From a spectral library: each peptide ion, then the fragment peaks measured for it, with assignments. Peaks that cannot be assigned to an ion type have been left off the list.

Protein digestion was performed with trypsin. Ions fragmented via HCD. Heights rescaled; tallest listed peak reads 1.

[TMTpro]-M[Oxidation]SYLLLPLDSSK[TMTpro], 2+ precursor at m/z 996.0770
305.215 (0.21) tag ion
451.320 (0.33) y1
452.250 (0.15) b1
475.284 (0.10) b2-CH4SO
538.354 (0.16) y2
539.282 (0.06) b2
625.384 (0.42) y3
638.346 (0.17) b3-CH4SO
674.351 (0.09) a3
702.346 (0.19) b3
740.413 (0.17) y4
751.431 (0.38) b4-CH4SO
787.432 (0.05) a4
815.429 (0.24) b4
864.516 (0.43) b5-CH4SO
900.523 (0.06) a5
928.514 (0.32) b5
929.518 (0.34) b5 M+1
932.540 (0.05) y6-H2O
950.548 (1.00) y6
964.068 (0.05) precursor-CH4SO^2
977.600 (0.33) b6-CH4SO
978.604 (0.35) b6-CH4SO M+1
1041.597 (0.18) b6
1063.636 (0.18) y7
1064.634 (0.20) y7 M+1
1176.713 (0.07) y8
1289.804 (0.05) y9
1302.755 (0.05) b9-CH4SO
Probability correct: 99%

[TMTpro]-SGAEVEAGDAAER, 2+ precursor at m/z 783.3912
102.055 (0.03) imm E
112.087 (0.03) imm R-NH3
158.093 (0.04) y1-NH3
175.119 (0.39) y1
201.087 (0.03) int. AE
244.093 (0.04) int. AGD
287.135 (0.06) y2-NH3
304.162 (0.02) y2
305.215 (0.06) tag ion
315.130 (0.02) int. AGDA
358.173 (0.05) y3-NH3
364.251 (0.03) a1
375.198 (0.04) y3
392.246 (0.12) b1
429.210 (0.04) y4-NH3
446.236 (1.00) y4
449.268 (0.05) b2
492.310 (0.03) a3
520.305 (0.08) b3
543.252 (0.02) y5-H2O
544.236 (0.03) y5-NH3
561.263 (0.03) y5
618.285 (0.05) y6
621.353 (0.03) a4
649.348 (0.24) b4
689.321 (0.26) y7
720.422 (0.02) a5
748.416 (0.15) b5
774.385 (0.06) precursor-H2O^2
818.364 (0.06) y8
877.459 (0.14) b6
917.433 (0.15) y9
948.496 (0.05) b7
1046.476 (0.04) y10
1117.512 (0.04) y11
1120.545 (0.15) b9
1174.534 (0.11) y12
1191.582 (0.03) b10
1262.616 (0.03) b11
Probability correct: 99%

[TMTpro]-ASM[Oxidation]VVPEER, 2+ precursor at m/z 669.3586
112.087 (0.03) imm R-NH3
158.093 (0.03) y1-NH3
175.119 (0.26) y1
287.135 (0.03) y2-NH3
304.162 (0.30) y2
305.214 (0.07) tag ion
348.257 (0.03) a1
356.145 (0.03) int. PEE
376.252 (0.11) b1
435.289 (0.04) a2
463.283 (0.04) b2
513.231 (0.12) y4-NH3
530.257 (0.12) y4
546.322 (0.06) b3-CH4SO
610.321 (0.06) b3
612.298 (0.02) y5-NH3
629.325 (0.04) y5
637.358 (1.00) precursor-CH4SO^2
645.390 (0.12) b4-CH4SO
709.388 (0.06) b4
728.395 (0.04) y6
744.458 (0.15) b5-CH4SO
808.457 (0.05) b5
811.432 (0.03) y7-CH4SO
898.464 (0.07) y8-CH4SO
970.556 (0.04) b7-CH4SO
Probability correct: 99%